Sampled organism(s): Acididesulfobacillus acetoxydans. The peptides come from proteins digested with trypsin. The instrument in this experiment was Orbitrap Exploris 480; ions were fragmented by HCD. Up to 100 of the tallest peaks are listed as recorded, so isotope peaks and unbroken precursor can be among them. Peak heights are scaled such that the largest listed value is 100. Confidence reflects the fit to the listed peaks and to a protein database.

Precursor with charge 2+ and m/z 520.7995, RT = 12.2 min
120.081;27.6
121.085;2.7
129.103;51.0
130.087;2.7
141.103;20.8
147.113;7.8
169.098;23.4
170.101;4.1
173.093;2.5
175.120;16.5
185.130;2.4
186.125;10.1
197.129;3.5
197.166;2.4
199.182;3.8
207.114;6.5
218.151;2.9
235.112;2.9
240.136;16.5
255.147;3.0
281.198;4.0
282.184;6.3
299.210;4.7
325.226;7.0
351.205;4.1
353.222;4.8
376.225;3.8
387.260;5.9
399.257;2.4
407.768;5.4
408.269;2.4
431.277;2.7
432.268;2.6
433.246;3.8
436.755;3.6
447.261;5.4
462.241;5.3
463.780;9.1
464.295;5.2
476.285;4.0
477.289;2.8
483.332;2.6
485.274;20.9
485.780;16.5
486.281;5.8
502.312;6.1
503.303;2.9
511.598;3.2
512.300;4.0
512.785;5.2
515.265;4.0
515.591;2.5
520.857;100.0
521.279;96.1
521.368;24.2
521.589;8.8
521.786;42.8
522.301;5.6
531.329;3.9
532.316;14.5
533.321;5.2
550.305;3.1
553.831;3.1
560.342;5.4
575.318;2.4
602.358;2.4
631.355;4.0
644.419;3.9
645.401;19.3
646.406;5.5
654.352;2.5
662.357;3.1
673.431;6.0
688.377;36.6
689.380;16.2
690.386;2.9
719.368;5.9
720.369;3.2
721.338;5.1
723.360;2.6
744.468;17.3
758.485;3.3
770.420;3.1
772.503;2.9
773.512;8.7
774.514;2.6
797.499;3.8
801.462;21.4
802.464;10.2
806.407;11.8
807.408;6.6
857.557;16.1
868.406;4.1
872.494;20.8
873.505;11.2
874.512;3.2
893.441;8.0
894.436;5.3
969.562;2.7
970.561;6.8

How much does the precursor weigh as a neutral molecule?
In daltons, 1039.584, from (m/z − 1.00728) × 2.

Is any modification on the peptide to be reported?
The answer is no.

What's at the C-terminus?
Arginine, R.

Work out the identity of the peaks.
175.12 = y1 | 431.28 = y4 | 502.31 = y5 | 631.36 = y6 | 688.38 = y7 | 801.46 = y8 | 872.49 = y9 | 436.76 = y9²⁺ | 969.56 = y10 | 485.27 = y10²⁺ | 169.10 = b2 | 240.14 = b3 | 353.22 = b4 | 141.10 = a2 | 325.23 = a4 | 282.18 = internal-PAL | 170.10 = b2 iso1 | 485.78 = y10²⁺ iso1 | 486.28 = y10²⁺ iso2 | 689.38 = y7 iso1 | 690.39 = y7 iso2 | 802.46 = y8 iso1

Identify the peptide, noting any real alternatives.
APALGEAAGKR (prob. 99%)